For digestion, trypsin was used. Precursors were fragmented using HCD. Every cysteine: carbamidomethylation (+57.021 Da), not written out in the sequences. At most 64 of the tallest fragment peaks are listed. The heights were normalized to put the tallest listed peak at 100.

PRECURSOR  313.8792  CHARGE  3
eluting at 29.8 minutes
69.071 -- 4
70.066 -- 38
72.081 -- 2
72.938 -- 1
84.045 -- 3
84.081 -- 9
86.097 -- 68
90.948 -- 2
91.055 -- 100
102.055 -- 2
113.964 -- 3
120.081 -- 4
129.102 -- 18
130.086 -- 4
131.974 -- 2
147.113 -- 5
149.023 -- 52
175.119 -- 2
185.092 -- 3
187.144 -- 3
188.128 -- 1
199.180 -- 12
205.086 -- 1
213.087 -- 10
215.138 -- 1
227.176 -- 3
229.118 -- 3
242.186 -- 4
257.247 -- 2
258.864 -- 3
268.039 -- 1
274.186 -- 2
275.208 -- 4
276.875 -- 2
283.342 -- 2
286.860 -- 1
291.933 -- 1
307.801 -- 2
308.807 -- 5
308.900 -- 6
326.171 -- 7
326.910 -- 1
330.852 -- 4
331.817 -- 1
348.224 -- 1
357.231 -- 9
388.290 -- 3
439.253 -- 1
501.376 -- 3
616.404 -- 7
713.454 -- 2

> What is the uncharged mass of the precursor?
938.616 Da = 3 × (m/z − 1.00728).

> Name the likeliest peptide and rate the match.
ILPDILKK, probability 99%

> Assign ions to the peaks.
y1 147.11, y2 275.21, y3 388.29, y4 501.38, y5 616.40, y6 713.45, y6^2 357.23, b2 227.18, b4 439.25, y1-18 129.10, y1-17 130.09, y6-18^2 348.22, a2 199.18, internal LPD 326.17, immonium P 70.07, immonium K-17 84.08, immonium L/I 86.10